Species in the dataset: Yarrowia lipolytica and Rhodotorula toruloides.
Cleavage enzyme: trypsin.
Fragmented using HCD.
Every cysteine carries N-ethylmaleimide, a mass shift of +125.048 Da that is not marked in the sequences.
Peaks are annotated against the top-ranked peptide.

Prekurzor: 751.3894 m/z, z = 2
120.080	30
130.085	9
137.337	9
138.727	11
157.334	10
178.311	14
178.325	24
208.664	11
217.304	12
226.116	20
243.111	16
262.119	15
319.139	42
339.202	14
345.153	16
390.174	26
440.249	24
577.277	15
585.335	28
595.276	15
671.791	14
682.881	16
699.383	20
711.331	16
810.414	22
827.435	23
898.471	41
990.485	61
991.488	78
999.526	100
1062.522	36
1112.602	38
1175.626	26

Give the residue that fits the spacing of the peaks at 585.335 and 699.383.
Observed difference: 114.048. Matching residue: asparagine (N). Residue mass: 114.043.

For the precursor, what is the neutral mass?
1500.764 Da, i.e. (m/z − 1.00728) × 2.

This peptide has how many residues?
14 amino acid residues.

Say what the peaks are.
immonium F 120.080; y1-NH3 130.085; b2 262.119; b3 319.139; b4 390.174; y5 585.335; y6 699.383; y7-NH3 810.414; y7 827.435; y8 898.471; y9 999.526; y10 1112.602

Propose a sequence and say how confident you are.
FNGAITAQNPNQVK
Certainty: 99%

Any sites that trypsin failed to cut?
The peptide contains none.

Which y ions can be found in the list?
y5, y6, y7, y8, y9 and y10.

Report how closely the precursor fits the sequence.
Calculated m/z 751.3915 implies an error of -2.8 ppm.

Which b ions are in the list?
b2, b3 and b4.